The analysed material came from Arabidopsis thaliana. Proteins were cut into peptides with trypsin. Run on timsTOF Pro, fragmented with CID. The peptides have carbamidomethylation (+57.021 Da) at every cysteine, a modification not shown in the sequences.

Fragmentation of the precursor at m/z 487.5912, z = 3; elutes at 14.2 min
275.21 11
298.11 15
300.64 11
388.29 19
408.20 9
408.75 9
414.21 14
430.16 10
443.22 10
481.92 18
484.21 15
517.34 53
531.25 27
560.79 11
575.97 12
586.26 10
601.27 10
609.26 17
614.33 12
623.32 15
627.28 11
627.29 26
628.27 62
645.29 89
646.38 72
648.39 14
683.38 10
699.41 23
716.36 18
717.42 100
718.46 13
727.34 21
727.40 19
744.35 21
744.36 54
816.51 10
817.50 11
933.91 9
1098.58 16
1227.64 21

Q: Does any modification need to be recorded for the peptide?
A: None.

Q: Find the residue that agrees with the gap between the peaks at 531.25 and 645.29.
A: The gap equals 114.04 and corresponds to asparagine (N), which has a residue mass of 114.04.

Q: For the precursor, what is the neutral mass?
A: 1459.752 Da = 3 × (m/z − 1.00728).

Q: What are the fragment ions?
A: 275.21 -> y2+, 388.29 -> y3+, 408.20 -> b8++, 408.75 -> y7++, 430.16 -> int. EEGN, 443.22 -> int. AEEL, 481.92 -> precursor-NH3+++, 517.34 -> y4+, 531.25 -> b5+, 614.33 -> y11-H2O++, 623.32 -> y11++, 627.28 -> b6-H2O+, 628.27 -> b6-NH3+, 645.29 -> b6+, 646.38 -> y5+, 699.41 -> y6-H2O+, 716.36 -> a7+, 717.42 -> y6+, 727.34 -> b7-NH3+, 744.35 -> b7+, 1098.58 -> y10-H2O+, 1227.64 -> y11-H2O+

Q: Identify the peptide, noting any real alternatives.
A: SKEEGNVAEELKK
Confidence: 0.99
Alternative assignments: none close